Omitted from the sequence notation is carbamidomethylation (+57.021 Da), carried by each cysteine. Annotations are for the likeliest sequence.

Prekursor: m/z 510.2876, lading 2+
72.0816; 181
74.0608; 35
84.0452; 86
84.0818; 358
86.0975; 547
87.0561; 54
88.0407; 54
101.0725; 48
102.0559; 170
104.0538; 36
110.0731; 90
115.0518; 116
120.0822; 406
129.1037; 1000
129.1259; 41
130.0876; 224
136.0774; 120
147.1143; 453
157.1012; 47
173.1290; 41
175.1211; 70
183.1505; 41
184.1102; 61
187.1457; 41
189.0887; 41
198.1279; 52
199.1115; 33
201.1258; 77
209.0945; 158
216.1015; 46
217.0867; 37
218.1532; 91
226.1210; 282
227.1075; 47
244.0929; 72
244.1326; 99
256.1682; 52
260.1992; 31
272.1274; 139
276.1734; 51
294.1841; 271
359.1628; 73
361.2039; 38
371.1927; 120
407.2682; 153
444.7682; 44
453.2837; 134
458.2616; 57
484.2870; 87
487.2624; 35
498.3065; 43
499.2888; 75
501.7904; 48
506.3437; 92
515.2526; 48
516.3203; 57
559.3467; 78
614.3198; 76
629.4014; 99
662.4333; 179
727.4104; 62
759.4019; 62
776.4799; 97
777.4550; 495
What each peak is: 147.1143 (y1 +K) | 260.1992 (y2 +L) | 516.3203 (y4 +QQ) | 629.4014 (y5 +I) | 776.4799 (y6 +F) | 115.0518 (b2 +GG) | 244.0929 (b3 +E) | 129.1037 (y1-H2O) | 130.0876 (y1-NH3) | 498.3065 (y4-H2O) | 499.2888 (y4-NH3) | 87.0561 (a2) | 216.1015 (a3) | 84.0452 (imm. E-H2O) | 84.0818 (imm. K-NH3) | 86.0975 (imm. L/I) | 101.0725 (imm. Q) | 102.0559 (imm. E) | 120.0822 (imm. F)
Sequence: GGEFIQQLK (0.99)
Mods: none | Formula: C46H74N12O14 | Theoretical neutral mass: 1018.5447 Da | From protein: Regulation of nuclear pre-mRNA domain-containing protein 1B (RPRD1B, Q9NQG5) | Taxon: Homo sapiens | Peptide ends: one end was not made by the enzyme | Residues the ladder does not order: none

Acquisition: The material is from Homo sapiens. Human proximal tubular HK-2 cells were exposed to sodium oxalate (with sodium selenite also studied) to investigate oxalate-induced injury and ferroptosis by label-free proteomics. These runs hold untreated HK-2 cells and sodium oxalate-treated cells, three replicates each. Sample details: strain: HK-2; material: cells. Proteolysis: trypsin. Precursors were fragmented using HCD; instrument: Q Exactive.